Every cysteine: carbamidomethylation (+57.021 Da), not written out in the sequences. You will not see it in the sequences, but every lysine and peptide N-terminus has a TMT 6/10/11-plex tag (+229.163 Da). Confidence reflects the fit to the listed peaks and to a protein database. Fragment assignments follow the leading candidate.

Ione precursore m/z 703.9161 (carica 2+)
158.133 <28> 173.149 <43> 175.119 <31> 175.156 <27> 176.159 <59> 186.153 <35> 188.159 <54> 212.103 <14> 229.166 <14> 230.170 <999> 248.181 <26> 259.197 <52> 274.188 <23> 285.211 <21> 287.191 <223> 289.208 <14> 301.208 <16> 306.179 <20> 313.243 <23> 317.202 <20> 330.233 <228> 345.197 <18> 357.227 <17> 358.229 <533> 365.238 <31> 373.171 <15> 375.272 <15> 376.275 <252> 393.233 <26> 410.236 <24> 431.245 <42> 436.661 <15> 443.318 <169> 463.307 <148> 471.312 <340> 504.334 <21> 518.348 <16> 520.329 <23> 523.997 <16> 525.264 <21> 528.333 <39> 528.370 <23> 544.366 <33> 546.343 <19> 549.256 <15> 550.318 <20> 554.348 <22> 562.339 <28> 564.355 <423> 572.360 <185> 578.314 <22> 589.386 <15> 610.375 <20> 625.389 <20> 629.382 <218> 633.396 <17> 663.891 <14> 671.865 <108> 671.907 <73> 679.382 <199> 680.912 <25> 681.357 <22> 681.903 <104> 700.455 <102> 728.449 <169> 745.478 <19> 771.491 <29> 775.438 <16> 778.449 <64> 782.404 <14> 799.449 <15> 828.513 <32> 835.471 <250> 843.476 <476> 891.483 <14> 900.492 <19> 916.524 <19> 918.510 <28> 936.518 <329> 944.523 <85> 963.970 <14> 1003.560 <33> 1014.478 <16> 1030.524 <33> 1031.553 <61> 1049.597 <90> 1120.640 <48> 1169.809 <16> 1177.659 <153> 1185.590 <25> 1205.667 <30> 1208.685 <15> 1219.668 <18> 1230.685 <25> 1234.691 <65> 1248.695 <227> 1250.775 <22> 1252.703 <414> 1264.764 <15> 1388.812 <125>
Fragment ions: 230.170 is tag ion; 259.197 is a1; 287.191 is b1; 330.233 is a2; 358.229 is b2; 373.171 is TGVD internal; 376.275 is y1; 443.318 is a3; 463.307 is y2; 471.312 is b3; 544.366 is a4; 546.343 is y3-H2O; 554.348 is b4-H2O; 564.355 is y3; 572.360 is b4; 629.382 is b5; 679.382 is y4; 700.455 is a6; 728.449 is b6; 778.449 is y5; 835.471 is y6; 843.476 is b7; 916.524 is a8; 918.510 is y7-H2O; 936.518 is y7; 944.523 is b8; 1003.560 is a9; 1031.553 is b9; 1049.597 is y8; 1120.640 is y9
Proposed sequence: GAITGVDTSK
Confidence: secure
Theoretical neutral mass: 1405.8182 Da; Cleavages seen: 9 of 9; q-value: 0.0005; Order not shown by the fragments: none

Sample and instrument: Cleaved with trypsin. The mass spectrometer was Orbitrap Fusion Lumos.